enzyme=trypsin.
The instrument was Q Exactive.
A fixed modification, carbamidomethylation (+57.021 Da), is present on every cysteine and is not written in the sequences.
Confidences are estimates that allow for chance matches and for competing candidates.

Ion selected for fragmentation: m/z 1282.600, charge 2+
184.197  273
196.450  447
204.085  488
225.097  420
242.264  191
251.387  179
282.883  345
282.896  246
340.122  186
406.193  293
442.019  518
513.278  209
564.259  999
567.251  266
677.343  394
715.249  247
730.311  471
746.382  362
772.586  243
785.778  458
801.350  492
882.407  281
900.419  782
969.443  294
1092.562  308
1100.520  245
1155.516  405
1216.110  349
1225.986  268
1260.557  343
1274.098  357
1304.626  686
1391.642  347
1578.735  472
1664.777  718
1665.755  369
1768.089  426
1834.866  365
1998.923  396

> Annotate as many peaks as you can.
406.193 → y(4)
564.259 → y(6)
677.343 → y(7)
1092.562 → y(11)
1304.626 → y(13)
1391.642 → y(14)
1664.777 → y(16)
1834.866 → y(18)
225.097 → b(2)
340.122 → b(3)
567.251 → b(6)
730.311 → b(7)
801.350 → b(8)
900.419 → b(9)
1260.557 → b(12)
882.407 → b(9)-18
969.443 → b(10)-18
1155.516 → b(11)-18
1274.098 → prec-17^2+

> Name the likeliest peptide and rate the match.
SHN[Deamidated]GGIYAVSWSPDSSQLISASGDK
P(correct): 98%